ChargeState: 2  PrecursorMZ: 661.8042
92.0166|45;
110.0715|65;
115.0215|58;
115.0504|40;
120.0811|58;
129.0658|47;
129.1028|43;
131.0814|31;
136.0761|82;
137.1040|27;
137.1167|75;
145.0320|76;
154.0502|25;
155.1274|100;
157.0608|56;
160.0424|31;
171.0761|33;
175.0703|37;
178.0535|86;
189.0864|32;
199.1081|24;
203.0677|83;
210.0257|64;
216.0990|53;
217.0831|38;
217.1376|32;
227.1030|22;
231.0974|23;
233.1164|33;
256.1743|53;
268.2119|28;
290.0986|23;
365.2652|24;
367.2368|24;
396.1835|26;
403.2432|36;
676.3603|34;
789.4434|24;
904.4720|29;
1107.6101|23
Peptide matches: {"SDSEDIC[+57.0215]LFTK[+8.0142]": 0.99}
PTMs: carbamidomethylation on C7 and a heavy SILAC label on K11
Chemical formula: C49[13C]6H87N11[15N]2O22S
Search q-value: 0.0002
Protein's organism: Homo sapiens
Order not shown by the fragments: S1-D2, C7-L8
Identified fragments:
92.0166|45 "none";
110.0715|65 "none";
115.0215|58 "none";
115.0504|40 "none";
120.0811|58 "imm F";
129.0658|47 "none";
129.1028|43 "none";
131.0814|31 "none";
136.0761|82 "none";
137.1040|27 "none";
137.1167|75 "y1-18";
145.0320|76 "none";
154.0502|25 "none";
155.1274|100 "y1";
157.0608|56 "none";
160.0424|31 "none";
171.0761|33 "none";
175.0703|37 "a2";
178.0535|86 "none";
189.0864|32 "none";
199.1081|24 "none";
203.0677|83 "b2";
210.0257|64 "none";
216.0990|53 "none";
217.0831|38 "none";
217.1376|32 "none";
227.1030|22 "none";
231.0974|23 "none";
233.1164|33 "none";
256.1743|53 "y2";
268.2119|28 "none";
290.0986|23 "b3";
365.2652|24 "none";
367.2368|24 "none";
396.1835|26 "none";
403.2432|36 "y3";
676.3603|34 "y5";
789.4434|24 "y6";
904.4720|29 "y7";
1107.6101|23 "none"

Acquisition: The biological source of the sample is Homo sapiens. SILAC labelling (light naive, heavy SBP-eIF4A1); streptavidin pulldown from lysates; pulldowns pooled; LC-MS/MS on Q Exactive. Conditions of this sample: strain: HEK293; material: cells; extract: streptavidin pulldown; silac mix: light naive cells vs heavy SBP-tagged eIF4A1-expressing cells. Proteolysis: trypsin. MS used: Q Exactive.